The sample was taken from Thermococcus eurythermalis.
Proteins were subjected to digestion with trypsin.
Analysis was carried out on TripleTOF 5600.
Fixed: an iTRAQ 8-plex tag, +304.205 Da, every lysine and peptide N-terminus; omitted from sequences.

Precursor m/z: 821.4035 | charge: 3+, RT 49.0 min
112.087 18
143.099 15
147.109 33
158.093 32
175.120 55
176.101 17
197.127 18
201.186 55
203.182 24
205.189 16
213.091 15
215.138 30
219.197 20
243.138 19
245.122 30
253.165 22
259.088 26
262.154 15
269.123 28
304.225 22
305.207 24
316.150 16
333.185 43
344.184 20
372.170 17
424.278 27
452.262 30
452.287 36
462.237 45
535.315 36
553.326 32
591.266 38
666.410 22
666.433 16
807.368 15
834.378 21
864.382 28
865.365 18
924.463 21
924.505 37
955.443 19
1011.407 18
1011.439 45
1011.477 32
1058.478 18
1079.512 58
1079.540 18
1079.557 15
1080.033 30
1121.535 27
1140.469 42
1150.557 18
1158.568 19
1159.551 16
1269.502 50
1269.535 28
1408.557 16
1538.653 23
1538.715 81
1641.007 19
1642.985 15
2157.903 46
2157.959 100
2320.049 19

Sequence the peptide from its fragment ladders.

The precursor ion (m/z 821.4035, charge 3+) has a neutral mass of 2461.189 Da.

y series, reading in from the C-terminus, initial value water plus a proton (19.018):
y1 175.120: +156.102 = R
y2 262.154: +87.034 = S
y3 333.185: +71.031 = A
y4 462.237: +129.052 = E
y5 591.266: +129.029 = E
y 1011.439: +420.173 = a gap, not read here
y 1140.469: +129.030 = E
y 1538.715: +398.246 = a gap, not read here
Delta mass, final y ion to intact peptide (MH+): 923.48 = a gap, not read here

Stepping through the b ions from the N-terminus, beginning from a proton (1.007):
b1 452.287: +451.280 = F with the terminal +304.21
b2 553.326: +101.039 = T
b3 666.410: +113.084 = L/I
b5 924.505: +258.095 = possibly E + E

Sequence with mass gaps: FTL<258.095><398.246>E<420.173>EEASR. L = Leu or Ile.

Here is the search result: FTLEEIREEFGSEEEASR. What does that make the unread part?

258.095 = EE (calculated 258.085)
398.246 = IRE (calculated 398.228)
420.173 = FGSE (calculated 420.164)
Peptide mass: 2461.192 Da (calculated).

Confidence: high, 99%
Matched peaks:
mz,ion
112.09,immonium R-NH3
158.09,y1-NH3
175.12,y1
197.13,TL-H2O internal
215.14,TL internal
243.14,LE internal
245.12,y2-NH3
262.15,y2
316.15,y3-NH3
333.19,y3
344.18,TLE internal
424.28,a1
452.29,b1
462.24,y4
535.32,b2-H2O
553.33,b2
591.27,y5
666.41,b3
807.37,y7
834.38,y14²⁺
864.38,y8
924.51,b5
955.44,y16²⁺
1011.44,y9
1140.47,y10
1269.54,y11
1408.56,y12-NH3
1538.72,y13